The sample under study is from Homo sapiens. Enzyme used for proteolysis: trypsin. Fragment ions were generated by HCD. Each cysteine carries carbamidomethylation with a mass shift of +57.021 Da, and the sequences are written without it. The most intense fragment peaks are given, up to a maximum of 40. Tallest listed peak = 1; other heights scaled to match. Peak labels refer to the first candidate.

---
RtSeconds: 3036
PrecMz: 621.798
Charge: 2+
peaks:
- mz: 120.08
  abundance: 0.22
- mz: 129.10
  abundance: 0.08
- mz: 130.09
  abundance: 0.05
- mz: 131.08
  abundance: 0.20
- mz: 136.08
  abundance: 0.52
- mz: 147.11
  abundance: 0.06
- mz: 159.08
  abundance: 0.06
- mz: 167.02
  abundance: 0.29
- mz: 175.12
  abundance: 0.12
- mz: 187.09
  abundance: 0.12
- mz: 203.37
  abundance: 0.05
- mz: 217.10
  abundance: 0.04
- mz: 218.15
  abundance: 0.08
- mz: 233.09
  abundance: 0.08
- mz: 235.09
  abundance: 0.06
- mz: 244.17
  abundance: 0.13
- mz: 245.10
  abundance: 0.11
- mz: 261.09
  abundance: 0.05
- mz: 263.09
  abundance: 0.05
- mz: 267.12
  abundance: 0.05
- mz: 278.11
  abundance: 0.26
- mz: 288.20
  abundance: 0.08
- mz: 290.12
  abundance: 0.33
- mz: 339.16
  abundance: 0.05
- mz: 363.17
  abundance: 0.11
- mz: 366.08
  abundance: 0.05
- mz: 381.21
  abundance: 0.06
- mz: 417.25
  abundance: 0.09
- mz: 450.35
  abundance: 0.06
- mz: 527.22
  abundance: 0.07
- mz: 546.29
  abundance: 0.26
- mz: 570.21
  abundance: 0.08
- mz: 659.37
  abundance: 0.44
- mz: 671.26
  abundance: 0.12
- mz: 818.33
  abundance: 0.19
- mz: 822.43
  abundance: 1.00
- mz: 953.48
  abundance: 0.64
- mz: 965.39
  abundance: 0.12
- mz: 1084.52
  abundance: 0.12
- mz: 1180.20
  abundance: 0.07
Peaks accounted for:
822.43  y6
953.48  y7
136.08  Y immonium
659.37  y5
290.12  b3
546.29  y4
131.08  a2
1084.52  y8
175.12  y1
417.25  y3
288.20  y2
159.08  b2
235.09  MM-CO internal
263.09  MM internal
Top hit: SAMMYIQ(+0.98)ELR (99%)
PTMs: deamidation on Q7; Formula: C53H87N13O17S2; Theoretical neutral mass: 1241.5784 Da; Share of listed intensity explained: 60%; Bonds covered: 8 of 9; Protein: Protein diaphanous homolog 1 (DIAPH1, O60610); Location: 144-153; Precursor neutral mass: 1241.581 Da; Residues the ladder does not order: S1-A2